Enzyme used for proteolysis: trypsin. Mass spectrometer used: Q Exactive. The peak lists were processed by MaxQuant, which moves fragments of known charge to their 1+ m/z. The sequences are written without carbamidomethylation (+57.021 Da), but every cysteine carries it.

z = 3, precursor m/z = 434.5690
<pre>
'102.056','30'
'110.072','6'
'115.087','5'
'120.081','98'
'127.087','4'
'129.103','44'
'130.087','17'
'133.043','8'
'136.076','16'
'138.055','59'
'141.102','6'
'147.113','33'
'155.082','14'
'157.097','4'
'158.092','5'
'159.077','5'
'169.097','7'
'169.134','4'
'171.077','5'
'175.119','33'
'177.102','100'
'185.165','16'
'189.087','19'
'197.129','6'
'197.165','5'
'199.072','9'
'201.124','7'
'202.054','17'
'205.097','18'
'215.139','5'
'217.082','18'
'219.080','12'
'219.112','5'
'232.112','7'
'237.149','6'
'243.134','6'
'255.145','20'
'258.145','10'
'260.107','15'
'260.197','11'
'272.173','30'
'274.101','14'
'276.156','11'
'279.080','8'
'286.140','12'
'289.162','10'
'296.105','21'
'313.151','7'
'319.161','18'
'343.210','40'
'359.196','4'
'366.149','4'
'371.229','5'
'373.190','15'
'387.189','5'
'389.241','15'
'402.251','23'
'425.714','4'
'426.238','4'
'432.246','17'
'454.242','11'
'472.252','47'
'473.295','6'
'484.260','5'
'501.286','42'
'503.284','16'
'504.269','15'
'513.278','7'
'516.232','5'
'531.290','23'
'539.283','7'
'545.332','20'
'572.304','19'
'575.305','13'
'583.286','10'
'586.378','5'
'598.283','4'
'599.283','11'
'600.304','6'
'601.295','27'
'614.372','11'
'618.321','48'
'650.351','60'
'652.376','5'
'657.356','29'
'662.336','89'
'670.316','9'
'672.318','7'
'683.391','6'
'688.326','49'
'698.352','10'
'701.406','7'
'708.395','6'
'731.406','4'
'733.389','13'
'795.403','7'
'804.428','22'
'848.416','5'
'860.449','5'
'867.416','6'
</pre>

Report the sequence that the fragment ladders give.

For precursor m/z 434.5690 and charge 3+: neutral mass 1300.685 Da.

From a start of water plus a proton (19.018), the y ions read from the C-terminal end:
y1 175.119: +156.101 = R
y2 272.173: +97.054 = P
y3 343.210: +71.037 = A
y4 472.252: +129.042 = E
y5 601.295: +129.043 = E
y6 688.326: +87.031 = S
Step from the final y ion to the whole peptide (MH+): 613.37 = residues not identified by this step

Here is the b series, read from the N-terminus and starting from a proton (1.007):
b? 501.286: +500.279 = residues not identified by this step
b? 614.372: +113.086 = L/I
b? 701.406: +87.034 = S

That gives <gap 500.279>LSEEAPR; these steps do not settle the rest. Leu and Ile weigh the same, so both are written L.

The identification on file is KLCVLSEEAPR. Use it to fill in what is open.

500.279 = KLC[Carbamidomethyl]V (calculated 500.278)
Total: 1300.681 Da calculated, 1300.685 Da from the precursor.

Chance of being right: 99%
Ion assignments: 175.119: y1; 272.173: y2; 343.210: y3; 472.252: y4; 601.295: y5; 688.326: y6; 501.286: b4; 614.372: b5; 701.406: b6; 158.092: y1-NH3; 255.145: y2-NH3; 454.242: y4-H2O; 583.286: y5-H2O; 670.316: y6-H2O; 484.260: b4-NH3; 683.391: b6-H2O; 473.295: a4; 586.378: a5; 373.190: int LCV; 102.056: immonium E; 133.043: immonium C(cam)